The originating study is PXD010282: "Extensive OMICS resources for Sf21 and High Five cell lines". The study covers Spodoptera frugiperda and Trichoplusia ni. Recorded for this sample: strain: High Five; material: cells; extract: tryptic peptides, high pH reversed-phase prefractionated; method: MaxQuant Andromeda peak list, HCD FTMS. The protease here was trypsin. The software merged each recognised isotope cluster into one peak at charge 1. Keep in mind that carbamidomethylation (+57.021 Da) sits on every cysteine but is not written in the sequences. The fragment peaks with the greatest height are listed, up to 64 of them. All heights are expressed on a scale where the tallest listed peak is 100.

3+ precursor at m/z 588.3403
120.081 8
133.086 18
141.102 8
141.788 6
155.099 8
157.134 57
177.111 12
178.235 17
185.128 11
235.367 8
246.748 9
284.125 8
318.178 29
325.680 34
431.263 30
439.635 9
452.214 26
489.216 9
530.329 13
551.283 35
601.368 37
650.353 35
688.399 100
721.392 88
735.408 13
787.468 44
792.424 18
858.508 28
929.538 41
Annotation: 318.178 = y3 | 431.263 = y4 | 530.329 = y5 | 601.368 = y6 | 688.399 = y7 | 787.468 = y8 | 858.508 = y9 | 929.538 = y10 | 185.128 = b2 | 735.408 = b8 | 157.134 = a2 | 284.125 = internal-PAD | 452.214 = internal-PAPAD | 551.283 = internal-PAPADV
Suggested sequence: ALPAPADVVAAVSAVLGNK - very high, 99%
Modifications: none
Theoretical neutral mass: 1761.9989 Da
Error: +0.1 ppm
Explained intensity: 62%
Bonds covered: 10 of 18
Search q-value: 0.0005
Source protein: Pyruvate dehydrogenase E1 component subunit beta (LOC113496524, A0A7E5VTA1)
Specificity: one end was not made by the enzyme